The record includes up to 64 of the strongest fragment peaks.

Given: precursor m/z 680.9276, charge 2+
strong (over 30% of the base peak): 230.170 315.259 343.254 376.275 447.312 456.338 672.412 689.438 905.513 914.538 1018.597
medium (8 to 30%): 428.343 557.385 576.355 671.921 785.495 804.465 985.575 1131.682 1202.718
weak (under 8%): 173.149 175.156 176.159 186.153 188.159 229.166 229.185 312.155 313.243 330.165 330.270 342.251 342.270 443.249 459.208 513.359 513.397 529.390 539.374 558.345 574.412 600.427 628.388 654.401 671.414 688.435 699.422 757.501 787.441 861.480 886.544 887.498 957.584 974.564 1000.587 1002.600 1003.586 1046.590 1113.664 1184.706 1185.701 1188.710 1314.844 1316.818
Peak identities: [(230.17, "tag ion"), (672.41, "b4"), (343.25, "b1"), (689.44, "y4"), (905.51, "y6"), (447.31, "y2"), (456.34, "b2"), (1018.60, "y7"), (315.26, "a1"), (914.54, "b6"), (376.28, "y1"), (576.36, "y3"), (785.50, "b5"), (804.47, "y5"), (985.58, "b7"), (557.39, "b3"), (428.34, "a2"), (671.92, "precursor-H2O²⁺"), (886.54, "a6"), (558.35, "y3-H2O"), (330.17, "int(ITD)"), (757.50, "a5"), (654.40, "b4-H2O"), (1000.59, "y7-H2O"), (887.50, "y6-H2O"), (787.44, "y5-NH3"), (529.39, "a3"), (957.58, "a7"), (459.21, "int(TDIE)"), (443.25, "int(ITDI)"), (312.16, "int(ITD-H2O)"), (539.37, "b3-H2O")]
Best candidate: (tmt)-LITDIEAK(tmt) (99%)
Mods: a TMT 6/10/11-plex tag on the N-terminus and a TMT 6/10/11-plex tag on K8; Molecular formula: C56[13C]8H111N11[15N]2O18; Precursor mass error: +2.0 ppm; Cleavages seen: 7 of 7; From protein: ATP synthase gamma chain (atpG, Q99SF4); Species: Staphylococcus aureus; Neutral mass: 1359.841 Da

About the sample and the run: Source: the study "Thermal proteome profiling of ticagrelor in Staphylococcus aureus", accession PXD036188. This sample is of Staphylococcus aureus origin. Two-dimensional thermal proteome profiling (temperature and ticagrelor concentration) was used to find proteins whose stability or abundance changes when Staphylococcus aureus lysate or live cells are exposed to the antiplatelet drug ticagrelor. This was part of a study of drug combinations in Gram-positive bacteria, where ticagrelor synergised with cationic antibiotics. The protease used was trypsin. Tandem mass spectra were obtained on Q Exactive.